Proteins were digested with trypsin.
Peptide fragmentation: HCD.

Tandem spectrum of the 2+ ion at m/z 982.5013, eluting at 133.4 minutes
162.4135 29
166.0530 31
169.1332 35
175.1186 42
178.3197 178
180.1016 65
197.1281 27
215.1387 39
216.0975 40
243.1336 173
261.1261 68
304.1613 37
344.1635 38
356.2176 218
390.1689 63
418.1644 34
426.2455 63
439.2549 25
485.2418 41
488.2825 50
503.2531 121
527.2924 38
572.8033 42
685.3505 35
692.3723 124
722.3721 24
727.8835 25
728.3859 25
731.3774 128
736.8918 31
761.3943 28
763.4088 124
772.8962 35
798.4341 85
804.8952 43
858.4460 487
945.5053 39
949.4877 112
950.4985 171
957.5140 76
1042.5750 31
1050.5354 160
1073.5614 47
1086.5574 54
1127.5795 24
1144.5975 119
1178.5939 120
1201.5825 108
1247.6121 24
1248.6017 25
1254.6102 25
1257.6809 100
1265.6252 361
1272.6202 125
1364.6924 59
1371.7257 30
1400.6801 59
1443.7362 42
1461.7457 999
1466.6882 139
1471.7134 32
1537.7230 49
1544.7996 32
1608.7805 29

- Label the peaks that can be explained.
  * 1461.7457 = y13
* 1265.6252 = y11
* 356.2176 = b3
* 243.1336 = b2
* 950.4985 = precursor-CH4SO++
* 1050.5354 = y9
* 731.3774 = y13++
* 1272.6202 = b11
* 692.3723 = y6
* 763.4088 = y7
* 503.2531 = b4
* 1178.5939 = y10
* 949.4877 = y8
* 1201.5825 = b10
* 261.1261 = internal-LM(+15.99)
* 390.1689 = internal-ELM(+15.99)
* 1364.6924 = y12
* 488.2825 = y4
* 804.8952 = y14++
* 175.1186 = y1
* 1443.7362 = y13-H2O
* 485.2418 = b4-H2O
* 216.0975 = internal-SQ
* 215.1387 = a2
* 344.1635 = internal-M(+15.99)PV
* 304.1613 = y2
* 772.8962 = y14-CH4SO++
* 169.1332 = internal-PV-CO
* 1608.7805 = y14
* 197.1281 = internal-PV
* 1254.6102 = b11-H2O
* 439.2549 = b4-CH4SO
* 1248.6017 = y11-NH3
* 1247.6121 = y11-H2O
* 722.3721 = y13-H2O++

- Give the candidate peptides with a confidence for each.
  LELM(+15.99)PVSQTWAGFAIER 0.99
Likely interfering peptide: KGEQLEIFQAINTAQADEVPSFTPGPR, charge 3, m/z 981.83; its peaks: y4 426.2455, y5 527.2924, b6 685.3505, y7 761.3943, b7 798.4341, y8 858.4460, b8 945.5053, y9 957.5140, b9 1073.5614, y10 1086.5574, b10 1144.5975, b11 1257.6809, b12 1371.7257, y13 1400.6801, y14 1471.7134